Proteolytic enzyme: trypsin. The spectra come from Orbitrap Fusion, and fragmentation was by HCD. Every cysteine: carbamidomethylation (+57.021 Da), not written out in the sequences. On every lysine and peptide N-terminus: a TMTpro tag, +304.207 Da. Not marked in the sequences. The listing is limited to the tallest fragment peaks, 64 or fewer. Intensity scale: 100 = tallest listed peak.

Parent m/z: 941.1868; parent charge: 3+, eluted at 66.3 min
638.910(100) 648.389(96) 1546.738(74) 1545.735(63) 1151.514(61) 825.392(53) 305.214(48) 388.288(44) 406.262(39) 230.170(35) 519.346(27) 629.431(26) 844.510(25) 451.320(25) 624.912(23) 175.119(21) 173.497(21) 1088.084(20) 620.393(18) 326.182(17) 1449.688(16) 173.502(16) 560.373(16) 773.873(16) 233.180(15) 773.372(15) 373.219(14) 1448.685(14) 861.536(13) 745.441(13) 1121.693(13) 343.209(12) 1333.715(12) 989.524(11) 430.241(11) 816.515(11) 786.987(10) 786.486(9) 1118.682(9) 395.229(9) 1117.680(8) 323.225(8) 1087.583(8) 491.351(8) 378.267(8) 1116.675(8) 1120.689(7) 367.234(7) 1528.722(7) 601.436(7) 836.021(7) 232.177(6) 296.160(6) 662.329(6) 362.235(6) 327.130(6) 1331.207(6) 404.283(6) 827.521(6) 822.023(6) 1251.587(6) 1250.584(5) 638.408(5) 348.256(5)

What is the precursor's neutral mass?
Multiplying (m/z − 1.00728) by 3 gives a neutral mass of 2820.539 Da.

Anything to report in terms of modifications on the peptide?
None to report.

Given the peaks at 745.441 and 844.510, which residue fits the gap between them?
Peak-to-peak difference 99.069; matches valine (V), residue mass 99.068.

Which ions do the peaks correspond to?
175.119: y1
296.160: int. PPT
305.214: intact tag
326.182: y3-NH3
327.130: int. PND
343.209: y3
378.267: a1
395.229: int. PPTV
406.262: b1
430.241: y4
491.351: a2
519.346: b2
620.393: a3
629.431: int. PVK
638.910: b6^2
648.389: b3
662.329: y6
745.441: b4
773.372: y14^2
773.873: y14^2 isotope
786.486: b9^2
786.987: b9^2 isotope
816.515: a5
825.392: y7
836.021: b10^2
844.510: b5
989.524: y15^2
1087.583: y17^2
1088.084: y17^2 isotope
1151.514: y10
1250.584: y11
1251.587: y11 isotope
1448.685: y13
1449.688: y13 isotope
1528.722: y14-NH3
1545.735: y14
1546.738: y14 isotope

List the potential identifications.
TLEPVKPPTVPNDYMTSPAR (0.99)

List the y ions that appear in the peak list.
y1, y3, y4, y6, y7, y10, y11, y13, y14, y15 and y17.

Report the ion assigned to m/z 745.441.
mz=745.441; ion=b4; description=the first 4 residues (TLEP), charge 1+